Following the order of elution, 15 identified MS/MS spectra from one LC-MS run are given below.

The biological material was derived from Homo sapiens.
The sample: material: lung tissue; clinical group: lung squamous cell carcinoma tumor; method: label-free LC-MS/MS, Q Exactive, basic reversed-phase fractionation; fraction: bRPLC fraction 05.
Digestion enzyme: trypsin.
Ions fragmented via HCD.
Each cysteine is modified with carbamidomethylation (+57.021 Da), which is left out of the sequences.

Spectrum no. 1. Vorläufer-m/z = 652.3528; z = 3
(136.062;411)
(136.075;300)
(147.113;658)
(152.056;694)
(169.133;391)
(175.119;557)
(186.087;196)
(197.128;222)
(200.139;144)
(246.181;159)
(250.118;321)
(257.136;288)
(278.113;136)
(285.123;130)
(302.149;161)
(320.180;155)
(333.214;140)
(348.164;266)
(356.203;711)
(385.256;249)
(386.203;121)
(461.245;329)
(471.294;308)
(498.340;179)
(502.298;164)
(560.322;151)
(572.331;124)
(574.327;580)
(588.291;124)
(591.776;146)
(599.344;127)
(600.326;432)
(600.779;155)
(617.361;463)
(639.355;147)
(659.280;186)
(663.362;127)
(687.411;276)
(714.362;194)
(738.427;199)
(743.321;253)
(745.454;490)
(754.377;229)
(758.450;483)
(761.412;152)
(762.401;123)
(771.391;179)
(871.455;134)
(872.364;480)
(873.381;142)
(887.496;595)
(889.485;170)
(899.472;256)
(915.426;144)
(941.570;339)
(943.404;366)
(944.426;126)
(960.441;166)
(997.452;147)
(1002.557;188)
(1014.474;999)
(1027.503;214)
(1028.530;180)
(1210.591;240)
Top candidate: (carb)-GRVPFNGQDPVKGQVSVK, probability 99%
Molecular formula: C85H139N27O26
Intensity explained: 38%
Source protein: Elafin (PI3, P19957)
Residues the ladder does not order: G1-R2, P4-F5, Q8-D9, P10-V11, G13-Q14
Peak annotations:
147.113	y1
246.181	y2
257.136	b2
333.214	y3
356.203	b3
386.203	b7++
471.294	y9++
572.331	a5
599.344	y6-H2O
600.326	b5
617.361	y6
659.280	int. PFNGQD
714.362	b6
745.454	y7
754.377	b7-NH3
762.401	b14++
771.391	b7
941.570	y9
997.452	b9-NH3
1014.474	b9
1210.591	b11

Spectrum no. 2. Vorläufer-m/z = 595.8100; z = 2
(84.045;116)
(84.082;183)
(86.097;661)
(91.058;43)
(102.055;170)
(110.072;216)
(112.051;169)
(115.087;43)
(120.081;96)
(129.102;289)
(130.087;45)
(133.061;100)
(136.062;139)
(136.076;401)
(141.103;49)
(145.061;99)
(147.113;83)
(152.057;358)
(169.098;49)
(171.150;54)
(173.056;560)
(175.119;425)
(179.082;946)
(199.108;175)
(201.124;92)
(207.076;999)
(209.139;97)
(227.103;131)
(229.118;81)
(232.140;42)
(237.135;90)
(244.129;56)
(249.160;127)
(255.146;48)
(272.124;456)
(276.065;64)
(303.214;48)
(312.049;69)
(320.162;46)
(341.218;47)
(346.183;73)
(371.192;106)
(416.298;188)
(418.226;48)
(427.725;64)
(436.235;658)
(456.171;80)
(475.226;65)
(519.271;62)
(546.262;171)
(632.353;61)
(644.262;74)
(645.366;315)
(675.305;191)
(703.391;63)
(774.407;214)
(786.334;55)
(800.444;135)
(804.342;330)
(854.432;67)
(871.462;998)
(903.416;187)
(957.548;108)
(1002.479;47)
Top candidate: (carb)-YLPENDLKR, probability 99%
Molecular formula: C52H83N15O17
Intensity explained: 57%
Source protein: Serine/threonine-protein phosphatase 6 catalytic subunit (PPP6C, O00743)
Residues the ladder does not order: N5-D6
Peak annotations:
84.045	imm E-H2O
84.082	imm K-NH3
86.097	imm L/I
102.055	imm E
136.076	imm Y
175.119	y1
179.082	a1
199.108	int. PE-CO
201.124	int. DL-CO
207.076	b1
227.103	int. PE
229.118	int. DL
303.214	y2
320.162	b2
416.298	y3
427.725	y7-NH3++
436.235	y7++
456.171	int. PEND
645.366	y5
774.407	y6
854.432	y7-NH3
871.462	y7

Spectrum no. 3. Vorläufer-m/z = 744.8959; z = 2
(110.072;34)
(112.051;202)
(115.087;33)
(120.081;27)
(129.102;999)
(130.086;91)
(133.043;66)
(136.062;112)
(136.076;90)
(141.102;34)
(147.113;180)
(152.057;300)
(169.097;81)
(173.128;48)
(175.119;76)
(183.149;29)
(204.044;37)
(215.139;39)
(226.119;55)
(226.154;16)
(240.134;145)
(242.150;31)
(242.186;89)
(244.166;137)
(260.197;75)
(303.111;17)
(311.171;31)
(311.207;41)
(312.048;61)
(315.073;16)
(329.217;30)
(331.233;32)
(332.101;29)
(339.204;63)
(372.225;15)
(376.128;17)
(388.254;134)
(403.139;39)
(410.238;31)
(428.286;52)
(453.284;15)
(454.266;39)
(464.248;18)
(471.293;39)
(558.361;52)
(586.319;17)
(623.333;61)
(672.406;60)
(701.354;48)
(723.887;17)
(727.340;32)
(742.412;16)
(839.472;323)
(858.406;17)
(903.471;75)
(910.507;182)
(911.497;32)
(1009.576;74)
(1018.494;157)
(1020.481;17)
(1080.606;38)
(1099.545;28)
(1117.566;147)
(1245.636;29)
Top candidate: (carb)-SLKVDCANGIGALK, probability 99%
Molecular formula: C62H109N19O21S
Intensity explained: 48%
Source protein: Phosphoacetylglucosamine mutase (PGM3, O95394)
Residues the ladder does not order: S1-L2, C6-A7, G9-I10
Peak annotations:
129.102	y1-H2O
130.086	y1-NH3
133.043	imm C(cam)
147.113	y1
226.119	b2-H2O
242.150	int. IGA
242.186	y2-H2O
260.197	y2
331.233	y3
372.225	b3
388.254	y4
403.139	int. CANG
453.284	b4-H2O
454.266	b4-NH3
471.293	b4
558.361	y6
586.319	b5
623.333	y12++
672.406	y7
903.471	y9
1018.494	y10
1099.545	y11-H2O
1117.566	y11

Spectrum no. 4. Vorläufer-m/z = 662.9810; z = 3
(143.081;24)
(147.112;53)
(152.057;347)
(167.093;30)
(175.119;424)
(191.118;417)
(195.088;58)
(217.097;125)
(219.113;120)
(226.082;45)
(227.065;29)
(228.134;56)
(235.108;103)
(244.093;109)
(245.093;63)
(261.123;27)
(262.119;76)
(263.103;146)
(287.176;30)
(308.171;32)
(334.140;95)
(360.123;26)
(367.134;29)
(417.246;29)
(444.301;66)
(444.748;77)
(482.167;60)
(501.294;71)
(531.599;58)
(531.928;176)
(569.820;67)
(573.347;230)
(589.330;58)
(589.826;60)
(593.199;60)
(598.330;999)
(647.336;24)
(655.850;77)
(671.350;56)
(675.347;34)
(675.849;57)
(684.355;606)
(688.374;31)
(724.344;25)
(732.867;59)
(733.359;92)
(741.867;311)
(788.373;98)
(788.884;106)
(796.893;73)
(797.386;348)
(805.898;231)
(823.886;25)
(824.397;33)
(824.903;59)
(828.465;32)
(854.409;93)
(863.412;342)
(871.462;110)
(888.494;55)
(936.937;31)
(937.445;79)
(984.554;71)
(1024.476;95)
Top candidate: (carb)-AFDQDGDGHITVDELRR, probability 99%
Molecular formula: C82H127N27O31
Intensity explained: 68%
Source protein: Calmodulin-like protein 5 (CALML5, Q9NZT1)
Residues the ladder does not order: A1-F2, T11-V12, L15-R16
Peak annotations:
167.093	int. GH-CO
175.119	y1
195.088	int. GH
235.108	int. FD-CO
244.093	int. DQ
262.119	b2
263.103	int. FD
287.176	y4++
308.171	int. GHI
367.134	int. GDGH
444.301	y3
444.748	y7++
501.294	y8++
569.820	y9++
573.347	y4
589.330	y10-H2O++
598.330	y10++
647.336	y11-NH3++
655.850	y11++
671.350	y5-NH3
675.347	y12-H2O++
684.355	y12++
688.374	y5
732.867	y13-H2O++
733.359	y13-NH3++
741.867	y13++
796.893	y14-H2O++
797.386	y14-NH3++
805.898	y14++
854.409	y15-H2O++
863.412	y15++
871.462	y7-NH3
888.494	y7
984.554	y8-NH3

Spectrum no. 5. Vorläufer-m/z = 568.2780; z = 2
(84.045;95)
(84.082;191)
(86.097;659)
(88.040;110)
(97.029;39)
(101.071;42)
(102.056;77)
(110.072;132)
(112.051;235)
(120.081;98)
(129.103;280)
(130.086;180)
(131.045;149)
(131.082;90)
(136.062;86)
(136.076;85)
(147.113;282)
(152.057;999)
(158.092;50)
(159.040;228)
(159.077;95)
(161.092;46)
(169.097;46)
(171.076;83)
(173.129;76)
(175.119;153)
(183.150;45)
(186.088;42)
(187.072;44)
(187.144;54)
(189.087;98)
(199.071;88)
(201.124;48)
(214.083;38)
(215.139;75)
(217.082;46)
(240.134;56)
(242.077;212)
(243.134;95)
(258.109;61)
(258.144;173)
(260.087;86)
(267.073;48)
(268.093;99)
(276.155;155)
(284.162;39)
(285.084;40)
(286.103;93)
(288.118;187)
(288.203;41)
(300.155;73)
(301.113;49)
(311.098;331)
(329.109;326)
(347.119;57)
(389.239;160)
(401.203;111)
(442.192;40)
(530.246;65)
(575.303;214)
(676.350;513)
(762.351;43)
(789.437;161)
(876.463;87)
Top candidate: (carb)-DTSITGELEK, probability 99%
Molecular formula: C46H78N12O21
Intensity explained: 64%
Source protein: Myosin-11 (MYH11, P35749)
Residues the ladder does not order: G6-E7
Peak annotations:
84.045	imm E-H2O
84.082	imm K-NH3
86.097	imm L/I
88.040	imm D
102.056	imm E
129.103	y1-H2O
130.086	y1-NH3
131.045	a1
131.082	int. TG-CO
147.113	y1
159.040	b1
159.077	int. TG
161.092	int. TS-CO
171.076	int. TS-H2O
173.129	int. SI-CO
187.072	int. GE
187.144	int. IT-CO
189.087	int. TS
201.124	int. SI
215.139	int. IT
242.077	b2-H2O
243.134	int. EL
258.144	y2-H2O
260.087	b2
276.155	y2
288.118	int. TGE
300.155	int. GEL
329.109	b3-H2O
347.119	b3
389.239	y3
401.203	int. ITGE
442.192	b4-H2O
575.303	y5
676.350	y6
789.437	y7
876.463	y8

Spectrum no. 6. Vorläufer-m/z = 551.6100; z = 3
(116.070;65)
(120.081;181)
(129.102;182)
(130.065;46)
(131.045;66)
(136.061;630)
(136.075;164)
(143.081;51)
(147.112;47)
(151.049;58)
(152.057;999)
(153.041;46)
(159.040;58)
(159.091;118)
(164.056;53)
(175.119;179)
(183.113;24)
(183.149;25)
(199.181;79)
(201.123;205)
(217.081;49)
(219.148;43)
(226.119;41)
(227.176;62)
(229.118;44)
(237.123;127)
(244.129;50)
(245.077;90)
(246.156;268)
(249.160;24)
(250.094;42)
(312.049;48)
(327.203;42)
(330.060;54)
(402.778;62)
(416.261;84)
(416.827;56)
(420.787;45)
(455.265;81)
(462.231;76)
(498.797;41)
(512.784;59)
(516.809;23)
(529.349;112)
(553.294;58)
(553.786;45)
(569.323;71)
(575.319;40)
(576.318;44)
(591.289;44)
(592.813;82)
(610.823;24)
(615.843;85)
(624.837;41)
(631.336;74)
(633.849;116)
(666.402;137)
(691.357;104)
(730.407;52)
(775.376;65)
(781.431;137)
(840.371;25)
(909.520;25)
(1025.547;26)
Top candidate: (carb)-DLDELDKDHLQLR, probability 90%
Molecular formula: C69H113N21O26
Intensity explained: 21%
Source protein: Nesprin-2 (SYNE2, Q8WXH0)
Residues the ladder does not order: Q11-L12
Peak annotations:
131.045	a1
159.040	b1
175.119	y1
244.129	a2
416.261	y3
455.265	y7++
512.784	y8++
529.349	y4
569.323	y9++
624.837	y10-H2O++
633.849	y10++
666.402	y5
691.357	y11++
781.431	y6
909.520	y7

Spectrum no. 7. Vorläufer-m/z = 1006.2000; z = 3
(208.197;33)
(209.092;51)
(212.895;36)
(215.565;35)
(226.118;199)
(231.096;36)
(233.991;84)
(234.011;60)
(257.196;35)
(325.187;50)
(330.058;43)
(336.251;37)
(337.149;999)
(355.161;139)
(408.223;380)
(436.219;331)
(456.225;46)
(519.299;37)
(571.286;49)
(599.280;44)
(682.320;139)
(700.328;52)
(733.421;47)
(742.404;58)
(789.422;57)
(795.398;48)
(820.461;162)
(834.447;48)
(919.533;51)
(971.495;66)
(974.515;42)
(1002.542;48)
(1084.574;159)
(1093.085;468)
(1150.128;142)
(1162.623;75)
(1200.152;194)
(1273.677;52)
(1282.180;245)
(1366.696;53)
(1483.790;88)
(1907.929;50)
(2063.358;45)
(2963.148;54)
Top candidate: EPQVYTLPPSRDELTKNQVSLTCLVK isolated at M+1, probability 85% / another sequence or form, probability 15%
Molecular formula: C132H219N35O43S
Intensity explained: 60%
Residues the ladder does not order: E1-Q3, V4-Y5, T6-L7, P8-Q18, L21-T22, C23-K26
Peak annotations:
209.092	b2-H2O
226.118	int. PQ
325.187	int. PQV
337.149	b3-H2O
355.161	b3
436.219	b4-H2O
519.299	y4
599.280	b5-H2O
682.320	int. PPSRDE
700.328	b6-H2O
733.421	y6
820.461	y7
919.533	y8
1084.574	y19-NH3++
1093.085	y19++
1200.152	y21++

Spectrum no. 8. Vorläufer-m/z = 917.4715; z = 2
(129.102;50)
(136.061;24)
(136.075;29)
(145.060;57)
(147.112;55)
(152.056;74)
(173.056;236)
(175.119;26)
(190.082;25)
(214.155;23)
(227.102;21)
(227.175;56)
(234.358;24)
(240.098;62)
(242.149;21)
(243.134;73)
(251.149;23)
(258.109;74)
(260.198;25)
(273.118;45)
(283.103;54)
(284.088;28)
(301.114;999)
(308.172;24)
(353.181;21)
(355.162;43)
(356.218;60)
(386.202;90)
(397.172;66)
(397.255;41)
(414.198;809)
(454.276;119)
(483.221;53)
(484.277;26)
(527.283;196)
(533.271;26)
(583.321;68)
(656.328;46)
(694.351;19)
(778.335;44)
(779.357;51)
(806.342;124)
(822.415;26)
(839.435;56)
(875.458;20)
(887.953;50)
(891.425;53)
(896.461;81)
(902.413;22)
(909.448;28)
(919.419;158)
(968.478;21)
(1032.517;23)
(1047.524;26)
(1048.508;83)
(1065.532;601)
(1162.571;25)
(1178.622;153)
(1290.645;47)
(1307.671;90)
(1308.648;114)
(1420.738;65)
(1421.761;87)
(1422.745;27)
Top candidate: (carb)-EQLLELPEQQEGHLK, probability 99%
Molecular formula: C79H128N22O28
Intensity explained: 82%
Source protein: Involucrin (IVL, P07476)
Residues the ladder does not order: none
Peak annotations:
129.102	y1-H2O
145.060	a1
147.112	y1
173.056	b1
214.155	int. QL-CO
227.102	int. PE
227.175	int. LL
240.098	int. EQ-H2O
242.149	int. QL
243.134	int. LE
251.149	int. HL
258.109	int. EQ
260.198	y2
273.118	a2
283.103	b2-H2O
284.088	b2-NH3
301.114	b2
308.172	int. GHL
355.162	int. PEQ
356.218	int. LLE
386.202	a3
397.172	b3-NH3
397.255	y3
414.198	b3
454.276	y4
483.221	int. PEQQ
484.277	int. QLLE
527.283	b4
533.271	y9++
583.321	y5
656.328	b5
694.351	y6-NH3
779.357	b13-NH3++
822.415	y7-NH3
839.435	y7
968.478	y8
1047.524	y9-H2O
1048.508	y9-NH3
1065.532	y9
1178.622	y10
1290.645	y11-NH3
1307.671	y11
1420.738	y12

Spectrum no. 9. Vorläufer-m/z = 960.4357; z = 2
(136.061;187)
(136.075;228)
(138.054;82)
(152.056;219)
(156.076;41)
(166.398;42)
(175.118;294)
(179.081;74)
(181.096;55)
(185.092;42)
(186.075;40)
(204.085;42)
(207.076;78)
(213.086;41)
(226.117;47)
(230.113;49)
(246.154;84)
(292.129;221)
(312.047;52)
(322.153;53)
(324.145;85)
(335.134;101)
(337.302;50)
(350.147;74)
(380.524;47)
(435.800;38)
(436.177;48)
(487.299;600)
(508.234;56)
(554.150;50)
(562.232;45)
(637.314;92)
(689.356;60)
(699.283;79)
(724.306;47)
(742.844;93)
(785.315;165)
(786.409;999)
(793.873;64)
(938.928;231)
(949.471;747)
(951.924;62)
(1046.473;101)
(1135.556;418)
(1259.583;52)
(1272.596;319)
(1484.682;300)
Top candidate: (carb)-YQTPDHWYPSDLQAR, probability 99%
Molecular formula: C86H118N24O27
Intensity explained: 73%
Residues the ladder does not order: P4-D5, S10-D11, L12-Q13
Peak annotations:
136.075	imm Y
175.118	y1
179.081	a1
185.092	int. PS
207.076	b1
213.086	int. PD
230.113	int. QT
246.154	y2
322.153	int. WY-CO
324.145	int. HW
335.134	b2
350.147	int. WY
436.177	b3
487.299	y4
689.356	y6
699.283	int. PDHWY
742.844	y12++
785.315	b6
786.409	y7
949.471	y8
951.924	p-NH3++
1135.556	y9
1272.596	y10
1484.682	y12

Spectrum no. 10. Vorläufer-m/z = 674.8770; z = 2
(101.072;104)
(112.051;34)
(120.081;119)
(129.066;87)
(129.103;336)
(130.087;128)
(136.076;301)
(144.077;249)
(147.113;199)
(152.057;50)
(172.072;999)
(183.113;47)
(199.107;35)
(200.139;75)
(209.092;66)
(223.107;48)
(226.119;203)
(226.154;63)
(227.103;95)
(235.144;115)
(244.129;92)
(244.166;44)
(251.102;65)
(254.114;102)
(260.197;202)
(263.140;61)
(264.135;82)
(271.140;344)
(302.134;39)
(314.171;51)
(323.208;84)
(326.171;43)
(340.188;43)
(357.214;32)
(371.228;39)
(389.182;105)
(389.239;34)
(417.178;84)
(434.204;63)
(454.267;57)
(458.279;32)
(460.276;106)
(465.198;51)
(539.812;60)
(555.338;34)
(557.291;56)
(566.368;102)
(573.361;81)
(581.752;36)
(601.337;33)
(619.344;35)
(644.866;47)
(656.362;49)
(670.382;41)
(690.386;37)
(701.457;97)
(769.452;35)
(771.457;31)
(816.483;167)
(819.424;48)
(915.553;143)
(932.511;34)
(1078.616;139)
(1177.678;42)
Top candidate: (carb)-QVYVDKLAELK, probability 99%
Molecular formula: C61H101N15O19
Intensity explained: 67%
Source protein: Heat shock 70 kDa protein 4 (HSPA4, P34932)
Residues the ladder does not order: none
Peak annotations:
101.072	imm Q
129.103	y1-H2O
130.087	y1-NH3
136.076	imm Y
144.077	a1
147.113	y1
172.072	b1
235.144	int. VY-CO
244.129	int. DK
254.114	b2-NH3
260.197	y2
263.140	int. VY
271.140	b2
314.171	int. LAE
357.214	int. DKL
371.228	y3-H2O
389.239	y3
417.178	b3-NH3
434.204	b3
458.279	y8++
460.276	y4
539.812	y9++
573.361	y5
701.457	y6
816.483	y7
915.553	y8
1078.616	y9
1177.678	y10

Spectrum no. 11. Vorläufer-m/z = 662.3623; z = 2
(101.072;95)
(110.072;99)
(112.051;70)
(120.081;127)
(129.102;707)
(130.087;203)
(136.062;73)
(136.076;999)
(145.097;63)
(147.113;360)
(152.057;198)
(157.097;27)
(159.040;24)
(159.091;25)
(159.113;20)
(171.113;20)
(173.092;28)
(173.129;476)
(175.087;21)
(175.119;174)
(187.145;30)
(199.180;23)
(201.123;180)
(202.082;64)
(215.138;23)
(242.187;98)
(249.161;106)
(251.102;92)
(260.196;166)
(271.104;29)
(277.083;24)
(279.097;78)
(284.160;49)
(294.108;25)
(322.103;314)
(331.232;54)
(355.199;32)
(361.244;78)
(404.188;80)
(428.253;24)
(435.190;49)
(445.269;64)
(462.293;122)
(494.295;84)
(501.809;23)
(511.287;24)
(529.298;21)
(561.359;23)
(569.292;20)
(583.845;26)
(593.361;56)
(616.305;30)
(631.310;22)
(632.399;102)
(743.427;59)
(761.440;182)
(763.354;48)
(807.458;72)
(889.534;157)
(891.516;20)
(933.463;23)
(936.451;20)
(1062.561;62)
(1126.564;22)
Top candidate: (carb)-DYLKEAVTTLK, probability 99%
Molecular formula: C59H98N14O20
Intensity explained: 68%
Source protein: Leucine-rich PPR motif-containing protein, mitochondrial (LRPPRC, P42704)
Residues the ladder does not order: none
Peak annotations:
129.102	y1-H2O
130.087	y1-NH3
136.076	imm Y
147.113	y1
159.040	b1
171.113	int. AV
173.129	int. VT-CO
187.145	int. TL-CO
201.123	int. VT
215.138	int. TL
242.187	y2-H2O
260.196	y2
294.108	a2
322.103	b2
361.244	y3
435.190	b3
445.269	y8++
462.293	y4
501.809	y9++
561.359	y5
632.399	y6
743.427	y7-H2O
761.440	y7
763.354	b6
889.534	y8

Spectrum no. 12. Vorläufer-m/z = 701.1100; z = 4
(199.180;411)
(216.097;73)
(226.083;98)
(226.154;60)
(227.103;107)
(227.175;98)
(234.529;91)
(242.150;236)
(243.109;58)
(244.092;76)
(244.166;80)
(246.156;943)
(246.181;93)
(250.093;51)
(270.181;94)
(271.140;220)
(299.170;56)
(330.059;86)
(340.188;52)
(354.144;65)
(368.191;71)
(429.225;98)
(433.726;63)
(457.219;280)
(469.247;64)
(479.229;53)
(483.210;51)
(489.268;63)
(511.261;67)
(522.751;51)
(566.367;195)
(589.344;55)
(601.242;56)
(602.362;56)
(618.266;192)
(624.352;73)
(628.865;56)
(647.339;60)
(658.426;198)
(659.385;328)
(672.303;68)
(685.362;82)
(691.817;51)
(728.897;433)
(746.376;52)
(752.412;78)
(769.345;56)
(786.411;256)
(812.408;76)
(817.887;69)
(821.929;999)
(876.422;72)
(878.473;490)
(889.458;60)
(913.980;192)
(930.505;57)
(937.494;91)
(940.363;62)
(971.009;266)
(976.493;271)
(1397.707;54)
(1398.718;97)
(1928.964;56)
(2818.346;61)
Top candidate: (ac)-KQCSSLQTAIADAEQRGELALKDAR, probability 85% / another sequence or form, probability 15%
Molecular formula: C115H197N37O42S
Intensity explained: 38%
Source protein: Keratin, type II cytoskeletal 75 (KRT75, O95678)
Residues the ladder does not order: K1-Q2, C3-T8, A13-E14, Q15-A20, L21-D23, A24-R25
Peak annotations:
246.156	y2
299.170	b2
479.229	b8-H2O++
602.362	y5
628.865	y11++
728.897	y13++
786.411	y14++
821.929	y15++
878.473	y16++
913.980	y17++

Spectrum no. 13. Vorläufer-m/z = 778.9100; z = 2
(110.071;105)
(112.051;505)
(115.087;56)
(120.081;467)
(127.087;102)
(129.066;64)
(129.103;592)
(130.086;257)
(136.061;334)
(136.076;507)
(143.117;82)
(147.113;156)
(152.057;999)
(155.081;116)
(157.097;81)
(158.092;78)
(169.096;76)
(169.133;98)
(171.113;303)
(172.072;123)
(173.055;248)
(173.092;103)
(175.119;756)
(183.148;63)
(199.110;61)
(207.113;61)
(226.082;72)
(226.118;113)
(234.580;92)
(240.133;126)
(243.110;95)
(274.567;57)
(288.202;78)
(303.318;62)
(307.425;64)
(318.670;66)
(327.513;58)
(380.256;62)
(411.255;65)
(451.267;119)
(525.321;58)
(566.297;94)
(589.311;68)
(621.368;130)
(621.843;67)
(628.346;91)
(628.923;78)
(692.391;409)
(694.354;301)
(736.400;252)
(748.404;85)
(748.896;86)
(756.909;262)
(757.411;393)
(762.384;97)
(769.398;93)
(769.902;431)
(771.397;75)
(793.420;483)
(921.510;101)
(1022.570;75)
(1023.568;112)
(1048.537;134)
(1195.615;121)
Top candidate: (carb)-LGSSFTKVQDYLR, probability 99%
Molecular formula: C69H109N19O22
Intensity explained: 36%
Source protein: UTP--glucose-1-phosphate uridylyltransferase (UGP2, Q16851)
Residues the ladder does not order: G2-F5
Peak annotations:
120.081	imm F
129.103	a1
136.076	imm Y
157.097	b1
158.092	y1-NH3
175.119	y1
288.202	y2
451.267	y3
566.297	y4
694.354	y5
769.902	p-H2O++
793.420	y6
921.510	y7
1022.570	y8

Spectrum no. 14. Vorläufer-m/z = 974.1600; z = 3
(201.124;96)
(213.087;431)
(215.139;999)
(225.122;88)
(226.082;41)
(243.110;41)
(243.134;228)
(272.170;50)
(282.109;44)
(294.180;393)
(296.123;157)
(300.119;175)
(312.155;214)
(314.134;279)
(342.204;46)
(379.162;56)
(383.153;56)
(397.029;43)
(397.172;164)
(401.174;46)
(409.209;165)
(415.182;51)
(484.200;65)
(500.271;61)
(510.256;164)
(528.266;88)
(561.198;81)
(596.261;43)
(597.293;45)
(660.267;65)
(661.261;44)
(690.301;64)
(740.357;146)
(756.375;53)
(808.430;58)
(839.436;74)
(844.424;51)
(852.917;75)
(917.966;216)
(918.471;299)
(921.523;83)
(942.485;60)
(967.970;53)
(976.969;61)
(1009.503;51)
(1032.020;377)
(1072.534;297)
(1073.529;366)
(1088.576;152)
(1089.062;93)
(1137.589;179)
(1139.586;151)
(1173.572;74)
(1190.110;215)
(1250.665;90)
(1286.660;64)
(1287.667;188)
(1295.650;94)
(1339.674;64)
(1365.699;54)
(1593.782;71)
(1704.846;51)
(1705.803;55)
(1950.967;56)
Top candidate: EISPDTTLLDLQNNDISELRKDDFK isolated at M+1, probability 85% / another sequence or form, probability 15%
Molecular formula: C125H203N33O47
Intensity explained: 65%
Source protein: Biglycan (BGN, P21810)
Residues the ladder does not order: E1-I2, P4-T7, L9-D10, L11-Q12, S17-E18, R20-D22, F24-K25
Peak annotations:
201.124	int. IS
213.087	int. PD
215.139	a2
225.122	b2-H2O
243.110	int. QN
243.134	b2
282.109	int. SPD-H2O
294.180	y2
296.123	int. PDT-H2O
300.119	int. SPD
312.155	b3-H2O
314.134	int. PDT
342.204	int. LLD
409.209	y3
415.182	int. PDTT
528.266	int. PDTTL
808.430	y6
852.917	y14-NH3++
917.966	y15++
918.471	y15++ M+1
921.523	y7
1032.020	y17++
1088.576	y18++
1137.589	y9
1190.110	b21-NH3++
1250.665	y10
1286.660	y22-H2O++
1295.650	y22++
1365.699	y11
1593.782	y13

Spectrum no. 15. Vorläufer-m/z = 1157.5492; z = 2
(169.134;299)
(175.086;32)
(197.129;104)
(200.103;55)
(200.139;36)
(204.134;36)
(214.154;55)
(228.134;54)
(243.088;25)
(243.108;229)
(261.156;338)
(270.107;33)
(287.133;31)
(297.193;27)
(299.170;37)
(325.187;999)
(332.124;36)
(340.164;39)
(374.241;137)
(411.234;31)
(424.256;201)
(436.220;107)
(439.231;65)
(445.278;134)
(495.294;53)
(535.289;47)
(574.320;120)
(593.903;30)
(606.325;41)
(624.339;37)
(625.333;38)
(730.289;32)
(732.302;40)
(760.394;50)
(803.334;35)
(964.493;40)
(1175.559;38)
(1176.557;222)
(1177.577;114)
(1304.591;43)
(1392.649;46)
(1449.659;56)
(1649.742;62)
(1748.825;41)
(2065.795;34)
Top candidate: (ac)-AQPVQVAEGSEPDGFWEALGGK, probability 99%
Molecular formula: C103H152N26O35
Intensity explained: 63%
Source protein: Gelsolin (GSN, P06396)
Residues the ladder does not order: A1-Q5, A7-E8, S10-E11, P12-D13, G14-F15, G21-K22
Peak annotations:
204.134	y2
228.134	int. LGG
261.156	y3
270.107	int. PDG
299.170	int. QVA
325.187	int. QPV
374.241	y4
424.256	int. PVQV
445.278	y5
495.294	int. PVQVA
574.320	y6
624.339	int. PVQVAE
732.302	int. PDGFWE
760.394	y7
964.493	y9
1176.557	y11
1392.649	y13
1449.659	y14
1649.742	y16
1748.825	y17